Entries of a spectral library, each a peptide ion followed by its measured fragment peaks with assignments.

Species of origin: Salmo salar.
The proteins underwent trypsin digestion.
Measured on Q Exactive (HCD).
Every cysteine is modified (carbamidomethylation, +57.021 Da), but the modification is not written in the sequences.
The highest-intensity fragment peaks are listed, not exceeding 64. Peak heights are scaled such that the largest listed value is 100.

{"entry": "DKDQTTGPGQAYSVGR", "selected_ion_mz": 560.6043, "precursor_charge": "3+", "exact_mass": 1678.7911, "mass": [116.071,127.087,129.067,129.103,130.087,136.076,147.113,155.081,158.092,159.113,172.108,173.093,175.119,187.144,195.113,197.128,207.113,209.092,212.103,215.114,226.119,229.130,232.141,235.107,237.122,238.120,240.135,244.093,244.129,255.148,283.140,300.988,313.151,314.182,331.209,340.162,359.158,360.194,381.699,394.176,418.241,441.698,459.226,570.249,581.305,596.906,630.357,652.342,659.306,711.864,728.325,729.312,743.438,746.334,763.378,780.393,781.407,802.384,820.393,837.423,856.528,882.398,991.500,1379.812], "abundance": [3,6,3,44,4,39,5,18,6,4,19,3,16,3,3,11,11,5,10,14,6,10,11,3,3,3,4,3,5,3,24,3,3,5,16,10,3,3,4,3,75,4,13,4,100,3,4,86,3,3,10,3,4,15,11,11,4,3,24,28,4,4,4,3], "annotation": ["","int(GP-CO)","","","","Imm-Y","","int(GP)","y1-NH3","","","","y1","","","","","","int(GPG)","y2-NH3","b2-H2O","","y2","b4-H2O++","","","","int(DQ)","b2","","int(PGQ)","","int(TGPG)","y3-NH3","y3","int(GPGQ)","b3","","y7-H2O++","","y4","b9-H2O++","y9-NH3++","b5-H2O","y5","","","y6","","","b7-H2O","b7-NH3","","b7","y7-NH3","y7","","","y8-NH3","y8","","b9-H2O","y10",""]}
Confidence in the match: 95%

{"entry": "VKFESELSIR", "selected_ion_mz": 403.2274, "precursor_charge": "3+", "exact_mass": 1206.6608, "mass": [84.046,84.082,86.097,86.103,92.358,92.364,102.056,116.071,120.081,129.018,129.102,130.050,130.086,153.102,156.113,158.092,162.413,169.134,173.128,175.119,178.054,183.112,185.080,188.121,195.113,197.129,199.071,201.124,217.082,228.171,249.123,259.142,271.176,276.169,277.117,286.154,288.203,299.062,304.165,355.160,358.207,364.149,373.179,375.235,387.202,405.214,409.206,419.007,433.206,471.301,488.318,492.246,502.230,520.237,573.300,599.351,617.364,621.288,649.640,704.393,720.356,758.123,815.427,980.490], "abundance": [24,58,100,4,3,5,34,3,43,4,76,7,3,2,4,11,2,8,37,50,2,2,3,3,3,4,3,13,4,9,11,3,8,2,9,2,23,3,3,2,4,4,3,91,2,3,3,2,3,3,45,3,3,2,3,9,3,3,2,4,2,2,4,3], "annotation": ["Imm-E-H2O","Imm-K-NH3","Imm-L/I","","","","Imm-E","","Imm-F","","","","","","","y1-NH3","","","int(LS-CO)","y1","","int(LS-H2O)","","b3++","","","int(ES-H2O)","int(LS)","int(ES)","b2","int(FE-CO)","","y2-NH3","int(KF)","int(FE)","","y2","","","","b3-NH3","int(FES)","","b3","int(KFE-H2O)","int(KFE)","","","","","y4","int(KFES)","","","b5-H2O","y5-H2O","y5","","","y6","b6","","b7-H2O",""]}
Confidence in the match: 99%

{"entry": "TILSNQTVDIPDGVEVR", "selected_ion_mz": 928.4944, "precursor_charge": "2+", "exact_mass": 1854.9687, "mass": [127.818,129.102,132.711,136.075,141.823,162.407,173.128,175.120,187.144,215.139,274.186,276.193,328.222,345.142,358.104,403.230,419.000,432.607,461.496,504.104,559.318,732.242,771.402,813.667,869.203,884.482,999.511,1000.527,1098.579,1165.860,1199.623], "abundance": [5,16,5,7,6,10,18,7,47,46,9,15,8,15,8,10,11,9,8,9,69,13,100,12,9,59,46,16,18,12,19], "annotation": ["","","","","","","","y1","a2","b2","y2","","b3","","","y3","","","","","y5","","y7","","","y8","y9","","y10","","y11"]}
Confidence in the match: 99%